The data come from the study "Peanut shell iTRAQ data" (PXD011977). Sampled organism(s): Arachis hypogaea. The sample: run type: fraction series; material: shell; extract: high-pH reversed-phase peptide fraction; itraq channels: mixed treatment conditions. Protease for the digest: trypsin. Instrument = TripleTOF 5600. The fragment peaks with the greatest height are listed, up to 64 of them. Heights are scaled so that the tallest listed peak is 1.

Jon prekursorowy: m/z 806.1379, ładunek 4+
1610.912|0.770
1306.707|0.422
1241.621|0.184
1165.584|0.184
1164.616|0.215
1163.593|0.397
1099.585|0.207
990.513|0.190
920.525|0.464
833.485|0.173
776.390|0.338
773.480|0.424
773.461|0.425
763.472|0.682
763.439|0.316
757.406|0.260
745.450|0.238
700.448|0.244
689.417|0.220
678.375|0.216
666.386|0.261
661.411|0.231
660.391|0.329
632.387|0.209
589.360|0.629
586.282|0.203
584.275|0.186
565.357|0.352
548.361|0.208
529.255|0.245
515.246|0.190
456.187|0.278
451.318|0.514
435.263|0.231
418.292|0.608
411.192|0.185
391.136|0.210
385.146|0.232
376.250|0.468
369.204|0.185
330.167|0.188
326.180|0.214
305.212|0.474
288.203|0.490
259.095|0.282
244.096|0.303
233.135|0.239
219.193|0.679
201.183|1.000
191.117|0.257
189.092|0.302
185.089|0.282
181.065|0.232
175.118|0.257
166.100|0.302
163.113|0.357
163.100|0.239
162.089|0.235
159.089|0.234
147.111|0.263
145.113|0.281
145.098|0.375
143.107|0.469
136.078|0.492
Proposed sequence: [+304.2054]-LGNALM[+15.9949]QDPSMSAMLESFTNPTNK[+304.2054]
P(correct): 0.90
Modified residues: an iTRAQ 8-plex tag on the N-terminus, oxidation on M6 and an iTRAQ 8-plex tag on K24
Calculated monoisotopic mass: 3220.6028 Da
Mass error: -24.9 ppm
Cleavages seen: 10 of 23
Order not fixed by the main ion series: G2-N3, Q7-D8, P9-N20
Explained peaks: 305.212: tag ion; 330.167: int LES; 418.292: b1; 451.318: y1; 565.357: y2; 589.360: b3; 660.391: b4; 666.386: y3; 745.450: y4-H2O; 763.472: y4; 773.480: b5; 920.525: b6; 1099.585: b8-CH4SO; 1163.593: b8